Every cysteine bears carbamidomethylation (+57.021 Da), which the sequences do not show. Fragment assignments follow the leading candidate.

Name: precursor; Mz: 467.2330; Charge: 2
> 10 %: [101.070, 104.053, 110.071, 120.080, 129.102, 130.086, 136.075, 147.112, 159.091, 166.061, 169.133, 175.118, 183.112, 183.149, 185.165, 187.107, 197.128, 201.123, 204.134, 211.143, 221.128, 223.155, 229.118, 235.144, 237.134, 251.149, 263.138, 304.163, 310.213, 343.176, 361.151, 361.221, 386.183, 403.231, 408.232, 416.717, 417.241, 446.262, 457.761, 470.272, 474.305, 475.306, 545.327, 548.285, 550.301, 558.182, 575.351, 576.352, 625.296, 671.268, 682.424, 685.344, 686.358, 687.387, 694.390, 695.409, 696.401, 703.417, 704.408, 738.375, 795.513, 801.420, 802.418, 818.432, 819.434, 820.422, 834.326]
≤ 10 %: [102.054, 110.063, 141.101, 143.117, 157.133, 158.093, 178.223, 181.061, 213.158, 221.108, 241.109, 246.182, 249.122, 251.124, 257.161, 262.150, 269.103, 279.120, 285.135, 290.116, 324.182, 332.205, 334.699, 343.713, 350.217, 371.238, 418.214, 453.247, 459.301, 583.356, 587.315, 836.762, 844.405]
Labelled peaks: [(175.118, "y1 +R"), (304.163, "y2 +E"), (417.241, "y3 +L"), (548.285, "y4 +M"), (685.344, "y5 +H"), (343.176, "y5 2+"), (416.717, "y6 2+ +F"), (249.122, "b2 +TF"), (386.183, "b3 +H"), (158.093, "y1-NH3"), (221.128, "a2"), (102.054, "imm(E)"), (104.053, "imm(M)"), (110.071, "imm(H)"), (120.080, "imm(F)")]
Call: TFHMLER
ID confidence: confident
Chemical formula: C41H64N12O11S
Theoretical neutral mass: 932.4538 Da
Mass error: -2.5 ppm
Cleavages seen: 6 of 6
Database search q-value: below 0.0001
Measured neutral mass: 932.451 Da

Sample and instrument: The sample originates from Homo sapiens. Sample details: material: retinal pigment epithelium, organelle-enriched fraction; clinical group: early AMD (Minnesota Grading System stage 2). The peptides result from digestion with trypsin. The spectra were recorded on Orbitrap Fusion Lumos.